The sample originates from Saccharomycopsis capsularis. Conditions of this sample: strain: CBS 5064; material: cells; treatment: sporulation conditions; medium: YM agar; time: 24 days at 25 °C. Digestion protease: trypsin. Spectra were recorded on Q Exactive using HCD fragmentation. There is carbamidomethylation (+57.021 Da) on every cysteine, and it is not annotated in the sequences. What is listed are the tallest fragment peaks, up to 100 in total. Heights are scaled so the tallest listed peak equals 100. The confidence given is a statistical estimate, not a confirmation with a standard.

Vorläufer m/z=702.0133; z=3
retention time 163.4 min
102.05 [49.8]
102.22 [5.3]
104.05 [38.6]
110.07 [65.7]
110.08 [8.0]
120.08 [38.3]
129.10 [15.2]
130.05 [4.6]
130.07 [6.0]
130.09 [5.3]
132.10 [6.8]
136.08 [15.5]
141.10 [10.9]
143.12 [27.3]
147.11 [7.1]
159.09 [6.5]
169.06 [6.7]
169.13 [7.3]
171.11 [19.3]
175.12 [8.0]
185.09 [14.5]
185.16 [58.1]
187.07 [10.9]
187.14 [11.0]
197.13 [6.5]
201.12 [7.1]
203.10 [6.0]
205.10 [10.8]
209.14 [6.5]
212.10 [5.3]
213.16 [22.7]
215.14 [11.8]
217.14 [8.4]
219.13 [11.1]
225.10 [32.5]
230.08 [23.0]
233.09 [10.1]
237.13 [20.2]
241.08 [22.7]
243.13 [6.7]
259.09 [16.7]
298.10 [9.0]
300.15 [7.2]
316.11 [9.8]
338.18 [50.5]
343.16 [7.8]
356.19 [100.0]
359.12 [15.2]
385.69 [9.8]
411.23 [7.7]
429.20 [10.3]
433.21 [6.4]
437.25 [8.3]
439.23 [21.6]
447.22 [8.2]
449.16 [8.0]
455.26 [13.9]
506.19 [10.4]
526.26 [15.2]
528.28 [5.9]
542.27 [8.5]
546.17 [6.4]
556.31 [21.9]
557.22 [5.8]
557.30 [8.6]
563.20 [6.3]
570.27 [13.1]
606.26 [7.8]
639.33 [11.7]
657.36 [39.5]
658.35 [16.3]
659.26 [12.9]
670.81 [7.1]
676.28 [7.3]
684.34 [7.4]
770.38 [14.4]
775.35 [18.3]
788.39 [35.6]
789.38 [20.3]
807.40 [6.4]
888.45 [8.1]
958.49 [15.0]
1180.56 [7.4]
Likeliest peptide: VINDEFGIEEGLMTTVHSI [high, 99%]
PTMs: none
Elemental formula: C92H146N22O32S
Calculated monoisotopic mass: 2103.0194 Da
Explained intensity: 75%
Bond coverage: 11 of 18
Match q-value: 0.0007
Precursor neutral mass: 2103.018 Da
Cleavage: one end was not made by the enzyme
Peak annotations: imm E at 102.05; imm M at 104.05; imm H at 110.07; imm F at 120.08; y1 at 132.10; internal GI-28 at 143.12; internal EG-18 at 169.06; internal GI at 171.11; internal TT-18 at 185.09; a2 at 185.16; internal EG at 187.07; y2-18 at 201.12; internal TT at 203.10; internal MT-28 at 205.10; internal VH-28 at 209.14; b2 at 213.16; internal IE-28 at 215.14; y2 at 219.13; internal HS at 225.10; internal ND at 230.08; internal MT at 233.09; internal VH at 237.13; internal EE-18 at 241.08; internal IE at 243.13; internal EE at 259.09; internal EEG-18 at 298.10; internal GIE at 300.15; internal EEG at 316.11; y3-18 at 338.18; internal IND at 343.16; y3 at 356.19; internal NDE at 359.12; y7-18^2 at 385.69; internal MTTV at 433.21; y4-18 at 437.25; internal TTVH at 439.23; internal EFGI at 447.22; internal DEFG at 449.16; y4 at 455.26; internal NDEF at 506.19; y5 at 556.31; y6 at 657.36; y7-18 at 770.38; b7 at 775.35; y7 at 788.39; b8 at 888.45; y9 at 958.49